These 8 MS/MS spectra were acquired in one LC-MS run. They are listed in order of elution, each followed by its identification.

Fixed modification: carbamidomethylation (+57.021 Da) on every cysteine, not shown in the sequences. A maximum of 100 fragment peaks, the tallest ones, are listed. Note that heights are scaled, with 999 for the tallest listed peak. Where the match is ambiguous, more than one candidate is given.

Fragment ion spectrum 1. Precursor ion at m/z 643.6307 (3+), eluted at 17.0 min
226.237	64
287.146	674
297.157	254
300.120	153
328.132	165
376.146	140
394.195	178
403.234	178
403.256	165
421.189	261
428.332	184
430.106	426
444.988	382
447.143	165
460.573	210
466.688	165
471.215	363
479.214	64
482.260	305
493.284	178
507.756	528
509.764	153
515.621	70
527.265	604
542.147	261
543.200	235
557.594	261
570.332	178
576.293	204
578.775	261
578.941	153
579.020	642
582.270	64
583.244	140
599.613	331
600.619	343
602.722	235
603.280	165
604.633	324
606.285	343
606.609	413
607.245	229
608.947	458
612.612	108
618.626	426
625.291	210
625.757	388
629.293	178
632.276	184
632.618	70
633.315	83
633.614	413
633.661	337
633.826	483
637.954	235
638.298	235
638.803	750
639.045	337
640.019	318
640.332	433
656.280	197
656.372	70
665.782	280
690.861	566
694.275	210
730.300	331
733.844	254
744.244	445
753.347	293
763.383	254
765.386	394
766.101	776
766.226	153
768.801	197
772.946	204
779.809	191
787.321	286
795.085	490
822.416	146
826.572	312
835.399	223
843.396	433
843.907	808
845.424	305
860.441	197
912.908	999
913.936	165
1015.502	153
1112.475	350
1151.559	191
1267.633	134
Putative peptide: NECFLNHKDDSPDLPK
Certainty: 90%
Monoisotopic mass: 1927.8734 Da
Cleavages seen: 6 of 15
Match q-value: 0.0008
Residues whose order the peaks leave open: N1-E2, F4-L5, K8-D10, S11-K16
Fragment assignments: 507.756 = y9++, 576.293 = y10++, 633.315 = y11++, 637.954 = precursor-NH3+++, 656.372 = y6, 763.383 = y13++, 843.396 = y14++, 1151.559 = y10

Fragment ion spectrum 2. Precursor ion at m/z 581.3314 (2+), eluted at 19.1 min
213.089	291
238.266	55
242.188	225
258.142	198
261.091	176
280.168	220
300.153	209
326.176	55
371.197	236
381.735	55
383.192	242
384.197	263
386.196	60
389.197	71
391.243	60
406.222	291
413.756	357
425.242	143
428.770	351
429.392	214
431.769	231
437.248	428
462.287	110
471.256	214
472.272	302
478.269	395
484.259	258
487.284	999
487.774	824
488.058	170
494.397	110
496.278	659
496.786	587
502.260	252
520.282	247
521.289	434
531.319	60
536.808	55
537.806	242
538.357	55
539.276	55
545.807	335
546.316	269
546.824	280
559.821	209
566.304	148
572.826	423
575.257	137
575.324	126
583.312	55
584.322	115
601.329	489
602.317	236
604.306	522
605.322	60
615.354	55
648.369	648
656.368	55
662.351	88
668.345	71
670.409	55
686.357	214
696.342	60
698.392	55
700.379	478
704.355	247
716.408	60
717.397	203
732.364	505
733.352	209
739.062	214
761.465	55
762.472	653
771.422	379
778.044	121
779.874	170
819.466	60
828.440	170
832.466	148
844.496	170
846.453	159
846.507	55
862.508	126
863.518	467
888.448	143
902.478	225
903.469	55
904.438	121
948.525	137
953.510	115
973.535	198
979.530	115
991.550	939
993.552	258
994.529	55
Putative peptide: AVETLKEMIK
Certainty: 99%
Monoisotopic mass: 1160.6475 Da
Cleavages seen: 8 of 9
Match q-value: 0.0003
Residues whose order the peaks leave open: I9-K10
Fragment assignments: 242.188 = y2-H2O, 300.153 = b3, 383.192 = b4-H2O, 391.243 = y3, 487.774 = y8-NH3++, 496.278 = y8++, 502.260 = y4-H2O, 520.282 = y4, 536.808 = y9-H2O++, 545.807 = y9++, 572.826 = precursor-NH3++, 648.369 = y5, 761.465 = y6, 771.422 = b7, 844.496 = y7-H2O, 862.508 = y7, 902.478 = b8, 973.535 = y8-H2O, 991.550 = y8

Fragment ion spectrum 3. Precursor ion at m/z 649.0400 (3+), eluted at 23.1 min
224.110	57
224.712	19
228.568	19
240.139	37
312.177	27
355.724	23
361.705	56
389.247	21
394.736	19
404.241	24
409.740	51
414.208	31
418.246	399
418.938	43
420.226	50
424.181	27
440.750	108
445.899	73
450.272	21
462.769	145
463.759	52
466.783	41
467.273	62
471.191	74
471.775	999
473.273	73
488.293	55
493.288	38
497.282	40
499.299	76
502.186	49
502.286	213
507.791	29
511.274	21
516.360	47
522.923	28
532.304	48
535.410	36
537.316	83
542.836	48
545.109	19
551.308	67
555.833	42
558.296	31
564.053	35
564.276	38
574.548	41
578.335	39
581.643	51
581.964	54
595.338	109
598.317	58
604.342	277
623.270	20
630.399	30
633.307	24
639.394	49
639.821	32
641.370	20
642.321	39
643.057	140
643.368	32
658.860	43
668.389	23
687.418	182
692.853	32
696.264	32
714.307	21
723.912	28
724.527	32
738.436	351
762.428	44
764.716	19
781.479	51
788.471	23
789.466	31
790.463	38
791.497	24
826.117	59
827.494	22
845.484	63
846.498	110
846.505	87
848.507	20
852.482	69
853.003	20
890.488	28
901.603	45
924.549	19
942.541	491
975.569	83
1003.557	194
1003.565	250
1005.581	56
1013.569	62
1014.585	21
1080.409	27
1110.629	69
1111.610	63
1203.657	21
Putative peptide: LQTRPAAPPAPGTGQLTLR
Certainty: 99%
Monoisotopic mass: 1944.0905 Da
Cleavages seen: 11 of 18
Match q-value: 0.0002
Residues whose order the peaks leave open: L1-Q2, T3-R4, P5-A7, Q15-L16, T17-R19
Fragment assignments: 389.247 = y3, 394.736 = y7++, 418.246 = b8++, 420.226 = internal-PPAPG, 462.769 = y9-H2O++, 471.775 = y9++, 493.288 = b10-H2O++, 499.299 = b4, 502.286 = b10++, 578.335 = b5-H2O, 595.338 = y12-H2O++, 604.342 = y12++, 630.399 = y5, 643.368 = precursor-NH3+++, 687.418 = y6, 723.912 = y15++, 738.436 = b7, 788.471 = y7, 845.484 = y8, 852.482 = y17++, 942.541 = y9, 975.569 = a10, 1003.565 = b10, 1013.569 = y10, 1110.629 = y11

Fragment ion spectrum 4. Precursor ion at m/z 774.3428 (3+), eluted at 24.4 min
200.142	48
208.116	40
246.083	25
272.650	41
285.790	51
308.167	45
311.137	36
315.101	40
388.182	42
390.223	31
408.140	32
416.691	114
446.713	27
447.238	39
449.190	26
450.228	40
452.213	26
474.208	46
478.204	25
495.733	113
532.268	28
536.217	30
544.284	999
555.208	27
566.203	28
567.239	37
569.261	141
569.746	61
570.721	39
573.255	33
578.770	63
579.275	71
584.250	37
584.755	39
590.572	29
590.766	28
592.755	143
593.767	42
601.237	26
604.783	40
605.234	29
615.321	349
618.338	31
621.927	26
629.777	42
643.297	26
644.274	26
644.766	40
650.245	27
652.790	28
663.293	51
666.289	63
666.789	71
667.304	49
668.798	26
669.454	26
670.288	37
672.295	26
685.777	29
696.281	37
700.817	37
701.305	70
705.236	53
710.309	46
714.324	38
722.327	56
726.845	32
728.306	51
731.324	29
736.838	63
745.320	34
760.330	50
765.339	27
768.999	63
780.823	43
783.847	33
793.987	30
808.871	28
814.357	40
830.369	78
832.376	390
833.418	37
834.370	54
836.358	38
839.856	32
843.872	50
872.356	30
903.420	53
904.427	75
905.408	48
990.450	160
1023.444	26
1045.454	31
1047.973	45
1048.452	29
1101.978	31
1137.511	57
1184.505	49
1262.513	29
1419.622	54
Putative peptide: INNCKFDEYFSAGCAPGSQR
Certainty: 90%
Monoisotopic mass: 2320.0001 Da
Cleavages seen: 8 of 19
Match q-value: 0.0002
Residues whose order the peaks leave open: I1-Y9, G17-R20
Fragment assignments: 200.142 = a2, 272.650 = y5++, 308.167 = y6++, 388.182 = y7++, 408.140 = internal-DEY, 416.691 = y8++, 447.238 = y4, 452.213 = y9++, 495.733 = y10++, 544.284 = y5, 555.208 = internal-FDEY, 569.261 = y11++, 584.250 = b9-NH3++, 584.755 = b9-NH3++ 13C, 592.755 = b9++, 615.321 = y6, 666.289 = b10++, 666.789 = b10++ 13C, 701.305 = b11-NH3++, 745.320 = b12++, 760.330 = b6-NH3, 814.357 = y8-H2O, 832.376 = y8, 903.420 = y9, 990.450 = y10, 1137.511 = y11, 1184.505 = b9

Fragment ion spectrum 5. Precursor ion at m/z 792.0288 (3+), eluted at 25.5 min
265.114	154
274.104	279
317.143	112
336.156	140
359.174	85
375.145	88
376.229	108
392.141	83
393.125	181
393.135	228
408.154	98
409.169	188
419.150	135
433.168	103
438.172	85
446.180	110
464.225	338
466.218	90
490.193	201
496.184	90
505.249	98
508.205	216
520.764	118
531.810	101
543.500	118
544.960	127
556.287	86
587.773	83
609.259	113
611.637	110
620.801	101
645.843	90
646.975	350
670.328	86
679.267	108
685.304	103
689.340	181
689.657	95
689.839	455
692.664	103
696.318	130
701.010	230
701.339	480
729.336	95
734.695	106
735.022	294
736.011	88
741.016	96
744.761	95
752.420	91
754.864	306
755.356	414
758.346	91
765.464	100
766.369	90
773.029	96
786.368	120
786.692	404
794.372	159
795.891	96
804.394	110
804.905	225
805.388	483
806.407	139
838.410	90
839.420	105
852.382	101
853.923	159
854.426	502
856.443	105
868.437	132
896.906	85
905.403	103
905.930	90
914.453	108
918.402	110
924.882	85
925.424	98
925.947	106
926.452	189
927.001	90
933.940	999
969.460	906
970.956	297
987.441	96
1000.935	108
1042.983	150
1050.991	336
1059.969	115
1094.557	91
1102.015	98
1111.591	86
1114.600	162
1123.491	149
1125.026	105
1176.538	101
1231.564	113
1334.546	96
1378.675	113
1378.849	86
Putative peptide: GDTYACVVMHEALHNHYTQK
Certainty: 99%
Monoisotopic mass: 2373.0630 Da
Cleavages seen: 12 of 19
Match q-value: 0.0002
Residues whose order the peaks leave open: G1-T3, H14-H16, Y17-K20
Fragment assignments: 274.104 = b3, 336.156 = internal-TYA, 359.174 = internal-CVV, 419.150 = b4-H2O, 464.225 = y7++, 490.193 = b5-H2O, 496.184 = internal-TYAC, 508.205 = b5, 520.764 = y8++, 556.287 = y9++, 620.801 = y10++, 689.340 = y11++, 754.864 = y12++, 804.394 = y13++, 853.923 = y14++, 918.402 = b16++, 925.424 = y15-NH3++, 933.940 = y15++, 969.460 = y16++, 1050.991 = y17++, 1334.546 = b12

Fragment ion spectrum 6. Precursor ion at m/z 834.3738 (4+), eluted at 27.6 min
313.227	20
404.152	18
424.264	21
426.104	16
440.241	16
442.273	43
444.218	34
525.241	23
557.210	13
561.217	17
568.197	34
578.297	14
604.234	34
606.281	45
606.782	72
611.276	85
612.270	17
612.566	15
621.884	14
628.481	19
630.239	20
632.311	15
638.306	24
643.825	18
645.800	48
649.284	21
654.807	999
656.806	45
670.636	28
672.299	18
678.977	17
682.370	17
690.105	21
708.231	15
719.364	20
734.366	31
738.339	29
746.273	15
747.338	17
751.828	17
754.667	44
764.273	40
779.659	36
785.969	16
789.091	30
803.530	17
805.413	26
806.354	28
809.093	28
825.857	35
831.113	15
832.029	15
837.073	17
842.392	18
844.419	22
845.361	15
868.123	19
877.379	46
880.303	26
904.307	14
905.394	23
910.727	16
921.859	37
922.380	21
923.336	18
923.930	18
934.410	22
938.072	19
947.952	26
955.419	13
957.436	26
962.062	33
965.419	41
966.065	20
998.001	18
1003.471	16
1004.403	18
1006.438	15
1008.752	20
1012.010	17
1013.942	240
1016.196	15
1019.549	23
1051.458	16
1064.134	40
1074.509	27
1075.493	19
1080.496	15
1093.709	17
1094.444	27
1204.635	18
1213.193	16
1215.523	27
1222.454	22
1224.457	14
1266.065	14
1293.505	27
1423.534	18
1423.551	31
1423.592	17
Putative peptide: LAKEYEATLEDCCAKEDPHACYATVFDK
Certainty: 90%
Monoisotopic mass: 3333.4628 Da
Cleavages seen: 11 of 27
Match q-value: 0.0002
Residues whose order the peaks leave open: L1-K3, T8-L9, E10-D11, C12-D17, C21-K28
Fragment assignments: 313.227 = b3, 424.264 = b4-H2O, 442.273 = b4, 606.281 = y10++, 632.311 = b11++, 645.800 = y11-H2O++, 654.807 = y11++, 734.366 = b6, 805.413 = b7, 910.727 = y23+++, 1003.471 = y8, 1013.942 = b17++, 1019.549 = b9, 1074.509 = y9

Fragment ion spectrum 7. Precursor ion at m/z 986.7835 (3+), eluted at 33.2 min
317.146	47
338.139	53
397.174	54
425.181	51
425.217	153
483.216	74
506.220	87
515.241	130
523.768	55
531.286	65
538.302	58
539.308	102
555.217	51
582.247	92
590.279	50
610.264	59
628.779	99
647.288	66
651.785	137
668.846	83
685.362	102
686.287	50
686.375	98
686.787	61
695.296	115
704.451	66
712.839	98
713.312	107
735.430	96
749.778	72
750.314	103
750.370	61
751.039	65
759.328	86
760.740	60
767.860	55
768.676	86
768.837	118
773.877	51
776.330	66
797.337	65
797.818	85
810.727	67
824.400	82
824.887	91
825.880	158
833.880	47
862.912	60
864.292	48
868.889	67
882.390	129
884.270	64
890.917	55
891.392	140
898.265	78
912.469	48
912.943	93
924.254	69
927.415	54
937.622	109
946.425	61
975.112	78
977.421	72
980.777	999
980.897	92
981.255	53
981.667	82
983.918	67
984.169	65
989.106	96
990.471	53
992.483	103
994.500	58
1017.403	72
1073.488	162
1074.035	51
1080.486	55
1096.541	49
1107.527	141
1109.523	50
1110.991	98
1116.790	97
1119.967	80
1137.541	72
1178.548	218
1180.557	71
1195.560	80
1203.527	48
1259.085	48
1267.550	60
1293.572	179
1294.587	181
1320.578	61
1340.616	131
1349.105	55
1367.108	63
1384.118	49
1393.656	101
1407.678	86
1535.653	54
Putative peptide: QPESEDKYGTTTSQLDADGSYFLYSR
Certainty: 90%
Monoisotopic mass: 2957.3203 Da
Cleavages seen: 12 of 25
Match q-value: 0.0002
Residues whose order the peaks leave open: Q1-P2, E3-S4, E5-Y8, G9-S13, Q14-L15, G19-Y21, S25-R26
Fragment assignments: 317.146 = internal-TSQ, 338.139 = b3-NH3, 425.217 = y3, 538.302 = y4, 610.264 = b11-NH3++, 647.288 = y11++, 685.362 = y5, 767.860 = y13++, 797.337 = b7-NH3, 882.390 = b16-NH3++, 977.421 = b8, 980.777 = precursor-H2O+++, 983.918 = b18++, 992.483 = y8, 1017.403 = b9-NH3, 1107.527 = y9, 1178.548 = y10, 1259.085 = y22++, 1267.550 = b23++, 1293.572 = y11, 1320.578 = b12-NH3, 1349.105 = b24++, 1367.108 = y24++, 1384.118 = b25-NH3++, 1535.653 = b14-NH3

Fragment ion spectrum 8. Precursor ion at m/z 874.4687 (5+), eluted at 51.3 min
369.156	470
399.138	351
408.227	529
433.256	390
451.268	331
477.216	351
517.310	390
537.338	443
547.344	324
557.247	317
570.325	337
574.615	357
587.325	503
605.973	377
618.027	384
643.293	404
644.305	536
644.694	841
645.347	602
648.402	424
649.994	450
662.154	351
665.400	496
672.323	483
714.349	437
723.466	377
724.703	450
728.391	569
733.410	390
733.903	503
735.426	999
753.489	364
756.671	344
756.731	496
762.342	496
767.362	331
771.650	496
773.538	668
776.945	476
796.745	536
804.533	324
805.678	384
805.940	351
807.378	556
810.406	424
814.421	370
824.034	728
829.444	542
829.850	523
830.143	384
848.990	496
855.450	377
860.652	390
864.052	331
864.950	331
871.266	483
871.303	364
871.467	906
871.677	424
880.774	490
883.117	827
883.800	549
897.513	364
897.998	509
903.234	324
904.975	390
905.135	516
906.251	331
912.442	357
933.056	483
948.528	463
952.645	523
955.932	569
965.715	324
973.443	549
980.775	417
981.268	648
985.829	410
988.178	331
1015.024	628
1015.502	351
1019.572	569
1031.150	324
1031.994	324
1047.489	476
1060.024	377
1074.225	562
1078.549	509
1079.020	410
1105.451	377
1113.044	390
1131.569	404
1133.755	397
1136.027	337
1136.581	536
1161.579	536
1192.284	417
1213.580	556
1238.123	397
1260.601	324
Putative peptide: LLSHTLLVTLACHHPNDFTPAVHASLDKFLANVSTVLTSK
Certainty: 90%
Monoisotopic mass: 4367.3100 Da
Cleavages seen: 10 of 39
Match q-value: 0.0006
Residues whose order the peaks leave open: L1-H4, T5-L6, L7-T19, A21-H23, A24-L30, N32-V33, V36-K40
Fragment assignments: 433.256 = b4-H2O, 451.268 = b4, 537.338 = b10-H2O++, 547.344 = y5, 648.402 = y6, 665.400 = b6, 733.410 = y21+++, 735.426 = y7, 756.731 = b20+++, 897.513 = y17++, 948.528 = y9, 1019.572 = y10, 1161.579 = b21-NH3++

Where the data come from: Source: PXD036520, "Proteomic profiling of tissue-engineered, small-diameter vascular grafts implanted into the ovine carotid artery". Species of origin: Ovis aries. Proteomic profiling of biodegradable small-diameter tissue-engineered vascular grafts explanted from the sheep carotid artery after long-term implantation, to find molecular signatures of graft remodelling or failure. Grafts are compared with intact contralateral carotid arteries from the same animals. Protease for the digest: trypsin. Mass spectrometer: timsTOF Pro.